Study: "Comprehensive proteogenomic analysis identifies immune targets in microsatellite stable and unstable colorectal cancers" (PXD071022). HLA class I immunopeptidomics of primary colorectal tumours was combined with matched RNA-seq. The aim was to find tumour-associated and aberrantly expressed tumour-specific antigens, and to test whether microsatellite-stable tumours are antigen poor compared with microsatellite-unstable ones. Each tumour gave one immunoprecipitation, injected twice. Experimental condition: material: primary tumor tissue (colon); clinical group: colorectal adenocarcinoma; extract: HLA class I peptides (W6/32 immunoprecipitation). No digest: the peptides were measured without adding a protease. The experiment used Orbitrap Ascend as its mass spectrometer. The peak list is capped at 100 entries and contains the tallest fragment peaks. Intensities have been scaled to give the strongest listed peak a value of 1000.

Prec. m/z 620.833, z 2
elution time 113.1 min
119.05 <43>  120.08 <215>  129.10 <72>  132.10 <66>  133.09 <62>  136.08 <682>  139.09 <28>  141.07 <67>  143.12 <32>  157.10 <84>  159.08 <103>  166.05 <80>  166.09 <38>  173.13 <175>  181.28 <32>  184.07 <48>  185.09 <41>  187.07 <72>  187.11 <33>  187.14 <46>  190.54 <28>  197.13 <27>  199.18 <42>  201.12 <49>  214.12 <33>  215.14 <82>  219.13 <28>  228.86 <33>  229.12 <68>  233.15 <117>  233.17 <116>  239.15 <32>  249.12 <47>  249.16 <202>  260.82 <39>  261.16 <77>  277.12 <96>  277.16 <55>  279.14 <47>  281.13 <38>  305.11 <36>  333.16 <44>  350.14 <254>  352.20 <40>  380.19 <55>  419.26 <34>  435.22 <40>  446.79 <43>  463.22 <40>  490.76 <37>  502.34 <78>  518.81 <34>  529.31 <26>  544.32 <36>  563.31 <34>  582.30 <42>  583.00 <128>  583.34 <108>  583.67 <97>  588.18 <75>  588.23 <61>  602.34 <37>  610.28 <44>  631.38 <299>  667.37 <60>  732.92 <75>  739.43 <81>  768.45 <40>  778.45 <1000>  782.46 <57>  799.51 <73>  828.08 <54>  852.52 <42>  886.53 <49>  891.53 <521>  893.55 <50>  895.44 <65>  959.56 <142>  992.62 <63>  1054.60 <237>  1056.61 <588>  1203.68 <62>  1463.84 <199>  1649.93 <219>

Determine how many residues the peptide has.
A total of 10 residues.

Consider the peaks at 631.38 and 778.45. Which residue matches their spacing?
The residue matching the gap of 147.07 is phenylalanine (F), residue mass 147.07.

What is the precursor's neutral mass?
The m/z less the proton mass (1.00728), all multiplied by 2, is 1239.651 Da.

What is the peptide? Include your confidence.
GEYLFERLTL
Chance of being right: 99%

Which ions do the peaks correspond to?
immonium F at 120.08; y1 at 132.10; immonium Y at 136.08; a2 at 159.08; b2 at 187.07; y2-H2O at 215.14; y2 at 233.15; internal-LF-CO at 233.17; internal-FE-CO at 249.12; internal-YL-CO at 249.16; internal-LF at 261.16; internal-FE at 277.12; internal-YL at 277.16; b3 at 350.14; a4 at 435.22; b4 at 463.22; y4 at 502.34; y5 at 631.38; y6 at 778.45; y7 at 891.53; b7 at 895.44; y8 at 1054.60

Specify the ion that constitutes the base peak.
It is y6 at m/z 778.45: the last 6 residues (FERLTL), charge 1+.

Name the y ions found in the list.
y1, y2, y4, y5, y6, y7 and y8.

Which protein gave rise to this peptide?
Ferritin light chain (FTL, P02792), residues 163 to 172.